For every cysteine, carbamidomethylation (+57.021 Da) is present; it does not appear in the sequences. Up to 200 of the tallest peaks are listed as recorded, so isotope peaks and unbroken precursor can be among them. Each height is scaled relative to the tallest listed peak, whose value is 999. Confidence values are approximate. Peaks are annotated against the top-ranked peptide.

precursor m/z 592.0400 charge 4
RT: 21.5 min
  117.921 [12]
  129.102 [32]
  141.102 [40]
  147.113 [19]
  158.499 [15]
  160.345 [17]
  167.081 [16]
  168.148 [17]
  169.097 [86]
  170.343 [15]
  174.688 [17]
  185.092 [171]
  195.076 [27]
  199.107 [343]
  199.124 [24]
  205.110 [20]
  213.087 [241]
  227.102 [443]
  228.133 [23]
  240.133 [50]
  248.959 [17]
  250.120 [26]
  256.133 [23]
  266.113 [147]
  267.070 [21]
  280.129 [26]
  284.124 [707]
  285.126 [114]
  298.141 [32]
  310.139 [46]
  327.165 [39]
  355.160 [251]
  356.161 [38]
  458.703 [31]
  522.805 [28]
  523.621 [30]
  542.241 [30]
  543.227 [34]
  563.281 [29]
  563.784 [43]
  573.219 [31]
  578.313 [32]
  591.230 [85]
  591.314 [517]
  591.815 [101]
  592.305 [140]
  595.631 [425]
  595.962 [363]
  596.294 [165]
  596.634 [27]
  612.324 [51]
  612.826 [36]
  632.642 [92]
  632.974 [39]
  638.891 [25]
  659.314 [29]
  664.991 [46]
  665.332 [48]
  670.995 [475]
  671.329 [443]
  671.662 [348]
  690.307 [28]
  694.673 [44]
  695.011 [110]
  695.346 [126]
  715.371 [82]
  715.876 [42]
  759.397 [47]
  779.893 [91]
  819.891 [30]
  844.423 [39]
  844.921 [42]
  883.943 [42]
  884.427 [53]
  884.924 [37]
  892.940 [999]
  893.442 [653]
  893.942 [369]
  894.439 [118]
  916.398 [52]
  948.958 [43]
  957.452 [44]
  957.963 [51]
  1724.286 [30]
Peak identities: 129.10: y1-H2O+ | 141.10: int(PA-CO) | 147.11: y1+ | 169.10: int(PA) | 185.09: a2+ | 195.08: b2-H2O+ | 199.11: int(PE-CO) | 213.09: b2+ | 227.10: int(PE) | 240.13: int(PAA) | 266.11: b3-H2O+ | 280.13: int(APE-H2O) | 284.12: b3+ | 285.13: b3+ isotope | 298.14: int(APE) | 327.17: a4+ | 355.16: b4+ | 356.16: b4+ isotope | 563.28: y14+++ | 578.31: y10-NH3++ | 595.63: y15+++ | 595.96: y15+++ isotope | 596.29: y15+++ 2nd isotope | 596.63: y15+++ 3rd isotope | 671.00: y17+++ | 671.33: y17+++ isotope | 671.66: y17+++ 2nd isotope | 694.67: y18+++ | 715.37: y12++ | 715.88: y12++ isotope | 759.40: y7+ | 779.89: y13++ | 844.42: y14++ | 844.92: y14++ isotope | 883.94: y15-H2O++ | 884.43: y15-NH3++ | 884.92: y15-NH3++ isotope | 892.94: y15++ | 893.44: y15++ isotope | 893.94: y15++ 2nd isotope | 894.44: y15++ 3rd isotope | 948.96: y16-NH3++
Call: DPAAPEPEEQEERKPSATQQK (fairly high, 90%)
Modifications: none
Calculated monoisotopic mass: 2364.1193 Da
Explained intensity: 78%
Backbone bonds with an ion: 9 of 20
Precursor neutral mass: 2364.131 Da
Residues the ladder does not order: D1-P2, P5-E6, Q10-K14, P15-Q20

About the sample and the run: Organism: Homo sapiens. Protein cleavage by trypsin. Precursors were fragmented using HCD.